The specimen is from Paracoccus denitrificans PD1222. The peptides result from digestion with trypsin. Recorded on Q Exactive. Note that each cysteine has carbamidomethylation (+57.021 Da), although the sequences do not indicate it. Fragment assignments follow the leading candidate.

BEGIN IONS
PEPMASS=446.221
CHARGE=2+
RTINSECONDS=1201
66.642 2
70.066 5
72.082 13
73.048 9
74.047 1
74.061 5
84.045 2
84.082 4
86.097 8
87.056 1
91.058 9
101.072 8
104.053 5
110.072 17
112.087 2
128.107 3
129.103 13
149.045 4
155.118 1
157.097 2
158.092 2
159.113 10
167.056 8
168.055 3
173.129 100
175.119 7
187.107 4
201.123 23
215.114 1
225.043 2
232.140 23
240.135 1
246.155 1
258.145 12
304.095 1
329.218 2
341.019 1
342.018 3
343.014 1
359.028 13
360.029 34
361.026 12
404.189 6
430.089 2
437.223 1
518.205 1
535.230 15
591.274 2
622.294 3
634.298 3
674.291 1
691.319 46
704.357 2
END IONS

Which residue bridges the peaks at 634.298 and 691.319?
The gap amounts to 57.021; the matching residue is glycine (G) at residue mass 57.021.

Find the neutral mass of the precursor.
Taking the proton mass 1.00728 off the m/z and then multiplying by 2 gives 890.427 Da.

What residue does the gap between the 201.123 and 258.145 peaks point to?
With a residue mass of 57.021, glycine (G) matches the gap of 57.022.

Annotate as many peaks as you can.
y1 +R = 175.119; y2 +G = 232.140; y4 +GD = 404.189; y5 +M = 535.230; y6 +V = 634.298; y7 +G = 691.319; b2 +TV = 201.123; b3 +G = 258.145; y1-NH3 = 158.092; y2-NH3 = 215.114; y5-NH3 = 518.205; y7-NH3 = 674.291; b3-H2O = 240.135; a1 = 74.061; a2 = 173.129; VG-CO internal = 129.103; VG internal = 157.097; MGD internal = 304.095; imm. V = 72.082; imm. M = 104.053; imm. R-NH3 = 112.087

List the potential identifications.
TVGVMGDGR
Match confidence: confident, 99%

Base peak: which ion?
Peak m/z 173.129 -> a2: the first 2 residues (TV), charge 1+, minus CO.